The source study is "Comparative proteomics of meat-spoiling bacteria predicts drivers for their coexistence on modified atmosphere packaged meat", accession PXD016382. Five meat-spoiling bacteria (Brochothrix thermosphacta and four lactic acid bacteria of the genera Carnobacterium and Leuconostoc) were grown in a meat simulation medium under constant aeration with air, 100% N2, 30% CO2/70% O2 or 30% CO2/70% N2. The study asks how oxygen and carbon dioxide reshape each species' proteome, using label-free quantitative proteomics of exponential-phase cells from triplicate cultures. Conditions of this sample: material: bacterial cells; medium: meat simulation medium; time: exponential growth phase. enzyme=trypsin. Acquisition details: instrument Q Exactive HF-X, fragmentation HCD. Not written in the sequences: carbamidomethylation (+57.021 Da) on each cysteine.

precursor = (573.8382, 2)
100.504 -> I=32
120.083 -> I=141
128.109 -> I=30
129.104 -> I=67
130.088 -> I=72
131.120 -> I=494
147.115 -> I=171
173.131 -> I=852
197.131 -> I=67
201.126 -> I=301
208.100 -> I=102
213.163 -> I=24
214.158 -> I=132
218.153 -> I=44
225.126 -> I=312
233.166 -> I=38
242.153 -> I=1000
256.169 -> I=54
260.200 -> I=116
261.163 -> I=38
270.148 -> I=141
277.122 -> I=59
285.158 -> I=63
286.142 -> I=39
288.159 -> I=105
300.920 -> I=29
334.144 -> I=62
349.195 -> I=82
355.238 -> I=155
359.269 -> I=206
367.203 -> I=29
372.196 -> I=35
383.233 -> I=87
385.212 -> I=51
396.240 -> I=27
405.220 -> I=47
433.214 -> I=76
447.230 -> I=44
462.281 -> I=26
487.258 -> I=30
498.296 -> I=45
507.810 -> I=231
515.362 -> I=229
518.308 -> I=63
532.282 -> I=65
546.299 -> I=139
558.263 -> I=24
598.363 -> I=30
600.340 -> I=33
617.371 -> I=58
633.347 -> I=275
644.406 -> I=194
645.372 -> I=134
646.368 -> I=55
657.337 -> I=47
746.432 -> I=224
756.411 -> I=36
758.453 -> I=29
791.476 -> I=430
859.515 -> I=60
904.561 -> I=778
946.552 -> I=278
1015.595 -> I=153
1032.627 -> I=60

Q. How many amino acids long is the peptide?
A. Peptide length = 11 residues.

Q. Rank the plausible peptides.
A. SISLLGNIMAK
Estimated probability: 0.99

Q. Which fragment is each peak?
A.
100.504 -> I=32 unassigned
120.083 -> I=141 unassigned
128.109 -> I=30 unassigned
129.104 -> I=67 y1-H2O
130.088 -> I=72 y1-NH3
131.120 -> I=494 unassigned
147.115 -> I=171 y1
173.131 -> I=852 a2
197.131 -> I=67 unassigned
201.126 -> I=301 b2
208.100 -> I=102 unassigned
213.163 -> I=24 unassigned
214.158 -> I=132 unassigned
218.153 -> I=44 y2
225.126 -> I=312 unassigned
233.166 -> I=38 unassigned
242.153 -> I=1000 unassigned
256.169 -> I=54 unassigned
260.200 -> I=116 unassigned
261.163 -> I=38 unassigned
270.148 -> I=141 b3-H2O
277.122 -> I=59 unassigned
285.158 -> I=63 internal-LGN
286.142 -> I=39 unassigned
288.159 -> I=105 b3
300.920 -> I=29 unassigned
334.144 -> I=62 unassigned
349.195 -> I=82 y3
355.238 -> I=155 unassigned
359.269 -> I=206 unassigned
367.203 -> I=29 unassigned
372.196 -> I=35 unassigned
383.233 -> I=87 b4-H2O
385.212 -> I=51 unassigned
396.240 -> I=27 unassigned
405.220 -> I=47 unassigned
433.214 -> I=76 unassigned
447.230 -> I=44 unassigned
462.281 -> I=26 y4
487.258 -> I=30 unassigned
498.296 -> I=45 unassigned
507.810 -> I=231 unassigned
515.362 -> I=229 unassigned
518.308 -> I=63 unassigned
532.282 -> I=65 unassigned
546.299 -> I=139 unassigned
558.263 -> I=24 unassigned
598.363 -> I=30 unassigned
600.340 -> I=33 unassigned
617.371 -> I=58 unassigned
633.347 -> I=275 y6
644.406 -> I=194 unassigned
645.372 -> I=134 unassigned
646.368 -> I=55 unassigned
657.337 -> I=47 unassigned
746.432 -> I=224 y7
756.411 -> I=36 unassigned
758.453 -> I=29 unassigned
791.476 -> I=430 unassigned
859.515 -> I=60 y8
904.561 -> I=778 unassigned
946.552 -> I=278 y9
1015.595 -> I=153 unassigned
1032.627 -> I=60 unassigned

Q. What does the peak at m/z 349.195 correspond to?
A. It is y3 at m/z 349.195: the last 3 residues (MAK), charge 1+.

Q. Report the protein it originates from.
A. D-alanine aminotransferase (dat, A0AAW9K5R7, Carnobacterium maltaromaticum), residues 148 to 158.